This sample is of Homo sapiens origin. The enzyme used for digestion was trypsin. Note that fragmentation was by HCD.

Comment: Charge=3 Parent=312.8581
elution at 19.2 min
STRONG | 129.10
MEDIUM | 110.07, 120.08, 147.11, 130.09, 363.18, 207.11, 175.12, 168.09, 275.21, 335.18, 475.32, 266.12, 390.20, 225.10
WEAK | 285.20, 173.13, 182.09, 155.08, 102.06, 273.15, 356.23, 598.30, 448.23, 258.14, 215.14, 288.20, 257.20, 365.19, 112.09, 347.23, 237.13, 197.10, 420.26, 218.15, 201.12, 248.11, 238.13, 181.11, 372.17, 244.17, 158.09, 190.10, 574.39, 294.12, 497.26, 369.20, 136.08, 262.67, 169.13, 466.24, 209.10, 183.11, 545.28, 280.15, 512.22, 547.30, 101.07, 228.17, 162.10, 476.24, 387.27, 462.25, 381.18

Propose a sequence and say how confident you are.
PGAHVTVKK
Assignment confidence: 0.99
Lower-ranked matches: none in contention

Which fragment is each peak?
[(110.07, "immonium H"), (129.10, "y1-H2O"), (130.09, "y1-NH3"), (147.11, "y1"), (155.08, "b2"), (182.09, "b4++"), (257.20, "y2-H2O"), (266.12, "internal GAH"), (273.15, "b6-H2O++"), (275.21, "y2"), (335.18, "a4"), (347.23, "y6-H2O++"), (356.23, "y6++"), (363.18, "b4"), (365.19, "internal GAHV"), (420.26, "y8++"), (462.25, "b5"), (475.32, "y4"), (545.28, "b6-H2O"), (574.39, "y5")]

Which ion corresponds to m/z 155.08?
At m/z 155.08 the ion is b2, which denotes the first 2 residues (PG), charge 1+.

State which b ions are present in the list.
b2, b4 and b5.